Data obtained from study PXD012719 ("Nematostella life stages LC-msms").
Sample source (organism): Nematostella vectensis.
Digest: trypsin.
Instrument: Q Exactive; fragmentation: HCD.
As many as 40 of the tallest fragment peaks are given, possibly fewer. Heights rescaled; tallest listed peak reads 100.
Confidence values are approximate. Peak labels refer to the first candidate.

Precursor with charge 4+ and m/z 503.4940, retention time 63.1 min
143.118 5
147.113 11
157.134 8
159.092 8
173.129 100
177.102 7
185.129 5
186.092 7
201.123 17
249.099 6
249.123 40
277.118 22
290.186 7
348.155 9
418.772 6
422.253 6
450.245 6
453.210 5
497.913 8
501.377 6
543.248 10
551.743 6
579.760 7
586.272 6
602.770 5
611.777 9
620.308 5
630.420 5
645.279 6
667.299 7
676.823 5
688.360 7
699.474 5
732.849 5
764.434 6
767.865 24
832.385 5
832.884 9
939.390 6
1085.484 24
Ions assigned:
147.113  y1
620.308  y5
1085.484  y9
543.248  y9^2
611.777  y10^2
767.865  y13^2
832.385  y14^2
201.123  b2
602.770  y10-H2O^2
667.299  y11-NH3^2
173.129  a2
157.134  internal-AL-CO
185.129  internal-AL
249.123  internal-FE-CO
277.118  internal-FE
348.155  internal-FEA
450.245  internal-ALQH
832.884  y14^2 13C
Top hit: TVFEALQHPAC[+57.0215]HENMVK
Conf.: 90%
Modified residues: carbamidomethylation on C11
Chemical formula: C87H135N25O26S2
Explained intensity: 71%
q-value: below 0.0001
Protein: AP-2 complex subunit alpha (NEMVEDRAFT_v1g236331, A7RH33)